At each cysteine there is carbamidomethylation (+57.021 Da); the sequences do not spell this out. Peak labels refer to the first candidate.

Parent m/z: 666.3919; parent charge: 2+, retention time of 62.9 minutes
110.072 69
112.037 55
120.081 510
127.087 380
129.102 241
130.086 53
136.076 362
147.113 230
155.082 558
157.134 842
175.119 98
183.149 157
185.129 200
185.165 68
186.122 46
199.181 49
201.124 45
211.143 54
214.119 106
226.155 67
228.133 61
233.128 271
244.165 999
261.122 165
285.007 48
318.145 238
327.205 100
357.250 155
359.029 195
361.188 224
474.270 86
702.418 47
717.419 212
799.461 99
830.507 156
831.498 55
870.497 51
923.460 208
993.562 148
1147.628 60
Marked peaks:
y1 147.113
y2 244.165
y3 357.250
y7 830.507
b2 185.129
y1-H2O 129.102
y1-NH3 130.086
y2-H2O 226.155
a2 157.134
internal-GP-CO 127.087
internal-GP 155.082
internal-LP-CO 183.149
internal-NV-CO 186.122
internal-LP 211.143
internal-NV 214.119
internal-LN 228.133
internal-PY-CO 233.128
internal-PY 261.122
internal-GPY 318.145
internal-LNV 327.205
internal-NVF 361.188
internal-LNVF 474.270
immonium F 120.081
immonium Y 136.076
First choice: AIGPYLNVFLPK (near certain, 99%)
Modified residues: none
Calculated mass: 1330.7649 Da
Precursor error: +3.3 ppm
Bonds covered: 5 of 11
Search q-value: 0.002
Measured neutral mass: 1330.769 Da

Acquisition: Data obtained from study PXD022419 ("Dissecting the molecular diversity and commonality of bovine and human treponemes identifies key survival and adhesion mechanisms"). Sample details: organism: Treponema pedis; material: cell pellet. Digestion of the proteins employed trypsin. The measurements were made on Q Exactive.